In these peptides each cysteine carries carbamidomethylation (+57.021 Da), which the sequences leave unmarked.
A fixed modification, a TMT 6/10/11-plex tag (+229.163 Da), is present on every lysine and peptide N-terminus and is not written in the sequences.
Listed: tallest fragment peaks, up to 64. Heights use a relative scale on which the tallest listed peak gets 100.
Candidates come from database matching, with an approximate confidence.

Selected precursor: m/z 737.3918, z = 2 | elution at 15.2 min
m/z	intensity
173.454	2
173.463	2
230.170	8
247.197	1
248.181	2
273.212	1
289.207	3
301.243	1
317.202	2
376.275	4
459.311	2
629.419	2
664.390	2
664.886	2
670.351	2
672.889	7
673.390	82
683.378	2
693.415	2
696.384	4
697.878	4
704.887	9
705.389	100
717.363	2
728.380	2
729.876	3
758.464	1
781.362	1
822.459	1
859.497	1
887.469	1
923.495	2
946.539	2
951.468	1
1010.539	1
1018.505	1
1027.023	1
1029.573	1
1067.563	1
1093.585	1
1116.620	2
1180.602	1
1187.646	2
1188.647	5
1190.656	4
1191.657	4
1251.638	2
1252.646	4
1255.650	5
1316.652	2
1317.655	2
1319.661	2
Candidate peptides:
1) SM[Oxidation]STEGLM[Oxidation]K, 90%
Mods: oxidation on M2 and oxidation on M8; Monoisotopic mass: 1472.7620 Da; Mass error: +4.7 ppm; Explained intensity: 45%; Protein match: Citrate synthase, mitochondrial (CS, O75390); Residues: 451-459; Taxon: Homo sapiens; Measured neutral mass: 1472.769 Da; Residues whose order the peaks leave open: S3-T4, G6-L7
Marked peaks: {"whole tag": 230.170, "a1": 289.207, "b1": 317.202, "y1": 376.275, "y2-CH4SO": 459.311, "y4-CH4SO": 629.419, "y4": 693.415, "prec-CH4SO^2": 705.389, "b5-CH4SO": 717.363, "prec-H2O^2": 728.380, "y5-CH4SO": 758.464, "b5": 781.362, "y5": 822.459, "b7-CH4SO": 887.469, "y7-CH4SO": 946.539, "b7": 951.468, "y7": 1010.539}

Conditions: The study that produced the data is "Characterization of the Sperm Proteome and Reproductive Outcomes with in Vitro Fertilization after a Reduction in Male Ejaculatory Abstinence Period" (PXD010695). The sample derives from Homo sapiens. Sample details: material: sperm from semen; clinical group: normal. Protease for the digest: trypsin. The spectra come from Orbitrap Fusion, and fragmentation was by HCD.